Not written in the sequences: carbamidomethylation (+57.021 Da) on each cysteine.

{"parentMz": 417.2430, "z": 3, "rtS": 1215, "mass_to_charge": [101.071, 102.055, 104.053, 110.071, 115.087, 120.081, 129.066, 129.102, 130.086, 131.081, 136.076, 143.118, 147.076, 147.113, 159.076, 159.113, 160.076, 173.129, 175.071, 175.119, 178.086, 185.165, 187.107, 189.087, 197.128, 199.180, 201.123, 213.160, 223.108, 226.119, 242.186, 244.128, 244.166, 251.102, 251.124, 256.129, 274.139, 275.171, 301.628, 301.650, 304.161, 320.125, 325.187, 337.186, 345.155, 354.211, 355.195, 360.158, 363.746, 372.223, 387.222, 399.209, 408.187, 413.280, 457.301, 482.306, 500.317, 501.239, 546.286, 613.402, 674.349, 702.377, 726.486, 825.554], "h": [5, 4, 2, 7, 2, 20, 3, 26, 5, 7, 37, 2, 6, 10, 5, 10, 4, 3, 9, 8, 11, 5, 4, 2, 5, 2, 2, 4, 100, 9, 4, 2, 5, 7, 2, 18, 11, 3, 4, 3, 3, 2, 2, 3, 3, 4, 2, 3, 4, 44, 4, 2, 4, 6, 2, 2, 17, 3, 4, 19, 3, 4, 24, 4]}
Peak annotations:
| m/z | ion |
|---|---|
| 101.071 | imm. Q |
| 129.102 | y1-18 |
| 130.086 | y1-17 |
| 136.076 | imm. Y |
| 147.076 | int SS-28 |
| 147.113 | y1 |
| 159.113 | int SV-28 |
| 175.071 | int SS |
| 185.165 | int VI-28 |
| 187.107 | int SV |
| 213.160 | int VI |
| 223.108 | a2 |
| 226.119 | int PQ |
| 242.186 | int LK |
| 251.102 | b2 |
| 256.129 | int SSV-18 |
| 274.139 | int SSV |
| 275.171 | y2 |
| 320.125 | b3-18 |
| 354.211 | y3-18 |
| 355.195 | y3-17 |
| 363.746 | y6(2+) |
| 372.223 | y3 |
| 387.222 | int SSVI |
| 413.280 | y7(2+) |
| 482.306 | y4-18 |
| 500.317 | y4 |
| 613.402 | y5 |
| 726.486 | y6 |
| 825.554 | y7 |
Likeliest peptide: SYSSVILKPQK
Match confidence: very high
Modified residues: none; Chemical formula: C57H96N14O17; Calculated monoisotopic mass: 1248.7078 Da; Matched intensity: 74%; Cleavages seen: 8 of 10; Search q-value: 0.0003; Order taken from the database: S1-Y2

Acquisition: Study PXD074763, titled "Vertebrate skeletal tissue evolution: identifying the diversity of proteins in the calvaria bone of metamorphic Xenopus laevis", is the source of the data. Species sampled: Xenopus laevis. Recorded for this sample: material: calvaria bone (frontoparietal); time: stage NF60 (metamorphic tadpole). Digestion protease: trypsin. Setup: Q Exactive HF-X, HCD.